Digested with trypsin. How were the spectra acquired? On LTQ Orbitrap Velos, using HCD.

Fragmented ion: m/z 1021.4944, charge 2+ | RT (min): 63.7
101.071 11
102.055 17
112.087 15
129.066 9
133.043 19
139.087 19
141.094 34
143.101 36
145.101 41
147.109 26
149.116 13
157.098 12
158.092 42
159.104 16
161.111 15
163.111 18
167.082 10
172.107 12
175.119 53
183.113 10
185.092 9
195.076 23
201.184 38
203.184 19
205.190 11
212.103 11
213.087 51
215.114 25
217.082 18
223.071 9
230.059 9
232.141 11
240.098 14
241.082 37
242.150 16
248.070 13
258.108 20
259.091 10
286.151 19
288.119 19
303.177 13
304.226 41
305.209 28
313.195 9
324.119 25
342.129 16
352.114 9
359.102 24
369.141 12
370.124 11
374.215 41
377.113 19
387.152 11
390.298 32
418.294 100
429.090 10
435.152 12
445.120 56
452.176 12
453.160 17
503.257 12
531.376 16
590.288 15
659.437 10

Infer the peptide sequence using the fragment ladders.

Neutral mass 2040.974 Da (precursor m/z 1021.4944, 2+).

y ions read from the C-terminal end; the starting point is water plus a proton (19.018):
y1 175.119: +156.101 = R
y2 232.141: +57.022 = G
y3 303.177: +71.036 = A
y4 374.215: +71.038 = A
y5 503.257: +129.042 = E
y6 590.288: +87.031 = S
Intact peptide (MH+) less the final y ion: 1451.69 = an open gap

From the N-terminus, the b series, with one proton (1.007) as its origin:
b1 418.294: +417.287 = L/I with the terminal +304.21
b2 531.376: +113.082 = L/I
b3 659.437: +128.061 = Q

From b 659.437, y 590.288 and the neutral mass: 793.26 = an open gap

Partial sequence: [iTRAQ8plex]-LLQ(793.26 Da)SEAAGR. Each L may be isoleucine.

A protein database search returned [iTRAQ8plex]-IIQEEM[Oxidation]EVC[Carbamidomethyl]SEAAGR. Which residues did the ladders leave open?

EEM[Oxidation]EVC[Carbamidomethyl] weighs 793.262, for the gap of 793.26.
Calculated mass 2040.976 Da; observed 2040.974 Da.

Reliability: 0.99
What each peak is:
175.119	y1
232.141	y2
303.177	y3
374.215	y4
503.257	y5
590.288	y6
418.294	b1
531.376	b2
659.437	b3
158.092	y1-NH3
215.114	y2-NH3
286.151	y3-NH3
390.298	a1
288.119	int. SEA
359.102	int. C[Carbamidomethyl]SE-H2O
369.141	int. QEE-H2O
377.113	int. C[Carbamidomethyl]SE
387.152	int. QEE
101.071	imm(Q)
102.055	imm(E)
112.087	imm(R-NH3)
133.043	imm(C(cam))
305.209	intact tag